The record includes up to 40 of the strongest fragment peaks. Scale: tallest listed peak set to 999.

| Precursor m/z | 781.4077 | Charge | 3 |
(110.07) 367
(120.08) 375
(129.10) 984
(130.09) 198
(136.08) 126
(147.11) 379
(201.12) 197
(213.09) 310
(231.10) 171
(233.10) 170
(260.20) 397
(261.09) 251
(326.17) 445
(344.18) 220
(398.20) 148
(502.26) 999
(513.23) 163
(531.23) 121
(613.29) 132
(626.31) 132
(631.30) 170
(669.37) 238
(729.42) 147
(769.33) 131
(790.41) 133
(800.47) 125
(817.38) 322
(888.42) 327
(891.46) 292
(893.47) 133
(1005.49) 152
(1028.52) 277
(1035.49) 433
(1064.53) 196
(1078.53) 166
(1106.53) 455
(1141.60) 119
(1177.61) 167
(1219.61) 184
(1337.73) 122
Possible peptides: {"ESKADIFVDPVLHTAC[Carbamidomethyl]ALDIK": "90%"}
Theoretical neutral mass: 2341.1988 Da; Precursor error: +1.1 ppm; Share of listed intensity explained: 42%; Backbone bonds with an ion: 7 of 20; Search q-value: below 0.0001; Precursor neutral mass: 2341.201 Da
Explained peaks:
110.07,immonium H
120.08,immonium F
129.10,y1-H2O
130.09,y1-NH3
147.11,y1
260.20,y2
398.20,b4-H2O
513.23,b5-H2O
626.31,b6-H2O
669.37,y12++
790.41,y7
891.46,y8
1005.49,b9
1028.52,y9
1141.60,y10
1337.73,y12

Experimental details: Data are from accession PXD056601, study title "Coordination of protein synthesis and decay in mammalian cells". Biological source: Mus musculus. Digestion enzyme: trypsin. Acquisition: HCD on Orbitrap Exploris 480.